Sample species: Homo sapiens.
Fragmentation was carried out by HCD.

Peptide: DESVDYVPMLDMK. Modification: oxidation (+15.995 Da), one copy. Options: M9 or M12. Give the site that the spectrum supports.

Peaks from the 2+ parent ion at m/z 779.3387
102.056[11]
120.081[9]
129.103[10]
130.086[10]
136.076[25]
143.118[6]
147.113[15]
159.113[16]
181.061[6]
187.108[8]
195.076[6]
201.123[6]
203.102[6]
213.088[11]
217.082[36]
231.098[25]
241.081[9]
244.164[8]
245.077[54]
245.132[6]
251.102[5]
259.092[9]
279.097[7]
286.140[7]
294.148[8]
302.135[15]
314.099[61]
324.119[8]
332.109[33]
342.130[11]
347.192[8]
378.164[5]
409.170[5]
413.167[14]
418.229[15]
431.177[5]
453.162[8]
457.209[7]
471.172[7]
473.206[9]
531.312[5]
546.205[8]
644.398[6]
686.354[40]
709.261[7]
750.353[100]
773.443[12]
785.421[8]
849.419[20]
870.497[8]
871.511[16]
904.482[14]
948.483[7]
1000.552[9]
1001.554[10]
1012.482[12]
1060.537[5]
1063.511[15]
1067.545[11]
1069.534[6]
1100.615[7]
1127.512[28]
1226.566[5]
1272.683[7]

DESVDYVPMLDM[+15.9949]K, modified at M12. Placement on M12 fits y2 at 294.148 and y3 at 409.170; placement on M9 does not.

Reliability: confident
Peak assignments: {"147.11": "y1", "294.15": "y2", "409.17": "y3", "750.35": "y6", "849.42": "y7", "1012.48": "y8", "1127.51": "y9", "1226.57": "y10", "245.08": "b2", "332.11": "b3", "431.18": "b4", "546.21": "b5", "709.26": "b6", "129.10": "y1-H2O", "130.09": "y1-NH3", "686.35": "y6-CH4SO", "785.42": "y7-CH4SO", "948.48": "y8-CH4SO", "1063.51": "y9-CH4SO", "314.10": "b3-H2O", "413.17": "b4-H2O", "217.08": "a2", "159.11": "SV-CO internal", "187.11": "SV internal", "245.13": "ML internal", "251.10": "DY-CO internal", "279.10": "DY internal", "302.14": "SVD internal", "378.16": "VDY internal", "457.21": "PMLD internal", "102.06": "imm(E)", "136.08": "imm(Y)"}